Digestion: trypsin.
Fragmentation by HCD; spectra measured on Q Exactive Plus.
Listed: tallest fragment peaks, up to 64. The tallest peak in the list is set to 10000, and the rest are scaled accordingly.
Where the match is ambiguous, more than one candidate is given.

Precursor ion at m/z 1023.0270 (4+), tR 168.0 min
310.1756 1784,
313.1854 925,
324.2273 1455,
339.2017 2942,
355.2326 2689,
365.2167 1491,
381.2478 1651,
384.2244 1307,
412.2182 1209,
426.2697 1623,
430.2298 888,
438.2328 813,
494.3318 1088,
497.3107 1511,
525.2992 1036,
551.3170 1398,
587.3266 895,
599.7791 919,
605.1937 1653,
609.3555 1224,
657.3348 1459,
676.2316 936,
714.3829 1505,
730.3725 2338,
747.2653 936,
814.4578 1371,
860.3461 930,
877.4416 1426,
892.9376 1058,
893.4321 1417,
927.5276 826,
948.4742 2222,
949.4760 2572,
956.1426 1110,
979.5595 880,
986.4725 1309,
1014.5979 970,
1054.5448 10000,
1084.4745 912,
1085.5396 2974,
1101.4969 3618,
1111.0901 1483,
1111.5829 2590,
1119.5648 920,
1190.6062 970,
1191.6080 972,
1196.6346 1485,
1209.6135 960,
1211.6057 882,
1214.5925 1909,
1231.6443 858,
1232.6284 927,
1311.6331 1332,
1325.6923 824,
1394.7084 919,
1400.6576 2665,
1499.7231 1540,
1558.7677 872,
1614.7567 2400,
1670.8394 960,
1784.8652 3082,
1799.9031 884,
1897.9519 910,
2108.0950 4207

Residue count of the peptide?
It has 36 residues.

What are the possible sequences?
LQIAAC(cam)SNQDPLQGTTGLIPLLGIDVWEHAYYLQYK (prob. 0.99)

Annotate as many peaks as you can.
310.1756 is y2 | 313.1854 is internal QIA | 324.2273 is internal LIP | 339.2017 is internal PLQ | 355.2326 is b3 | 381.2478 is internal GLIP | 384.2244 is internal QIAA | 426.2697 is b4 | 438.2328 is y3 | 494.3318 is internal PLLGI | 497.3107 is b5 | 551.3170 is y4 | 609.3555 is internal PLLGID | 657.3348 is b6 | 714.3829 is y5 | 877.4416 is y6 | 892.9376 is y14++ | 893.4321 is y14++ iso1 | 948.4742 is y7 | 949.4760 is y15++ | 986.4725 is b9 | 1054.5448 is y17++ | 1084.4745 is b10-NH3 | 1085.5396 is y8 | 1101.4969 is b10 | 1111.0901 is y18++ | 1111.5829 is y18++ iso1 | 1214.5925 is y9 | 1311.6331 is b12 | 1325.6923 is y23++ | 1400.6576 is y10 | 1499.7231 is y11 | 1614.7567 is y12 | 1784.8652 is y14 | 1897.9519 is y15 | 2108.0950 is y17

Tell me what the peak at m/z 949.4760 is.
m/z 949.4760 is due to y15++, that is, the last 15 residues (LGIDVWEHAYYLQYK), charge 2+.

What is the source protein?
Superoxide dismutase [Mn], mitochondrial (Sod2, P09671), residues 159 to 194.

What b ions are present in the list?
b3, b4, b5, b6, b9, b10 and b12.